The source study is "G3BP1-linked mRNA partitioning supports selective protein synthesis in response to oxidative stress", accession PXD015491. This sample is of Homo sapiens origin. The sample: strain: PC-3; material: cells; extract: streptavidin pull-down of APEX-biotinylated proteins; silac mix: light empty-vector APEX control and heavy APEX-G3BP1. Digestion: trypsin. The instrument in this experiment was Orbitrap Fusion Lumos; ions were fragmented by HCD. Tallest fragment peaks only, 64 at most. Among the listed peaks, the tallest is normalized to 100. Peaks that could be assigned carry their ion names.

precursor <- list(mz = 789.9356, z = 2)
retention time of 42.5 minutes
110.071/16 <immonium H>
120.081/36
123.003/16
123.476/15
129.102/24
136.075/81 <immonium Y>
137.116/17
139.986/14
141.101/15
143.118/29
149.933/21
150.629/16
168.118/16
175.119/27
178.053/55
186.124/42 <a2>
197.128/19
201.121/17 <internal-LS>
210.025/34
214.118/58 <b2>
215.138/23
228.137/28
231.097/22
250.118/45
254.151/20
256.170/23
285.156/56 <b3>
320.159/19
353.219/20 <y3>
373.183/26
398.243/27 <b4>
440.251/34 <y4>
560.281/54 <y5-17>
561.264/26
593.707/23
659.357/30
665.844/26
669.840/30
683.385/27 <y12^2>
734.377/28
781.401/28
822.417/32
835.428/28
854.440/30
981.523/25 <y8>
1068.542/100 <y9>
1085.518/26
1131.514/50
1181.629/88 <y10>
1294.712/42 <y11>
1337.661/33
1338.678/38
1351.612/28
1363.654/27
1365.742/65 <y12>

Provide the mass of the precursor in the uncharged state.
1577.857 Da. Working: subtract the proton mass 1.00728 from the m/z, then multiply by 2.

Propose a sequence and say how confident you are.
NVALLSQLYHSPAR(+10) (confidence 99%)